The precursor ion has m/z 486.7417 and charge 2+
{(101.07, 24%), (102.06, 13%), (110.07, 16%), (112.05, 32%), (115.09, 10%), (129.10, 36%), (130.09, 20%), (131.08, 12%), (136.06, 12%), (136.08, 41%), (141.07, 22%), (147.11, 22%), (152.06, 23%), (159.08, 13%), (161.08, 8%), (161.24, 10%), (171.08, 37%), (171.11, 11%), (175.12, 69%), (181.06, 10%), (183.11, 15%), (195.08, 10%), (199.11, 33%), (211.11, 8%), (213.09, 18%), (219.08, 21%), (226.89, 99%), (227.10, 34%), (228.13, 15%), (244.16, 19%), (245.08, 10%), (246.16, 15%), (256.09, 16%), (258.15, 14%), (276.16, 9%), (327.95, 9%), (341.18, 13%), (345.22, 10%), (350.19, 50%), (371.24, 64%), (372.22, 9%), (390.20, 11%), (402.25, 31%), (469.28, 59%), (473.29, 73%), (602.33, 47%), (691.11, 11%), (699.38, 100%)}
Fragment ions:
  175.12 y1 +R
  246.16 y2 +A
  345.22 y3 +V
  402.25 y4 +G
  473.29 y5 +A
  602.33 y6 +E
  699.38 y7 +P
  350.19 y7 2+
  159.08 b2 +AS
  341.18 y7-H2O 2+
  141.07 b2-H2O
  256.09 b3-H2O
  131.08 a2
  228.13 internal AGV
  102.06 imm. E
Suggested sequence: ASDPEAGVAR (almost certain, 99%)
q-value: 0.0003; From protein: Probable ATP-dependent RNA helicase DDX56 (DDX56, Q9NY93); Species: Homo sapiens; Precursor neutral mass: 971.469 Da

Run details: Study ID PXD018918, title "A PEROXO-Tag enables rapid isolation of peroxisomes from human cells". Sample: Homo sapiens. The study introduces a peroxisome-targeted 3XHA epitope tag (PEROXO-Tag) and an anti-HA immunoprecipitation workflow for rapid isolation of peroxisomes from HEK293T cells, characterised by proteomics. Sample conditions: strain: HEK293T; material: whole-cell lysate; extract: none (whole-cell digest); pool: Control-PEROXO and HA-PEROXO cells combined, high pH fractionated. Protein digestion was performed with trypsin. The instrument used was Q Exactive HF-X.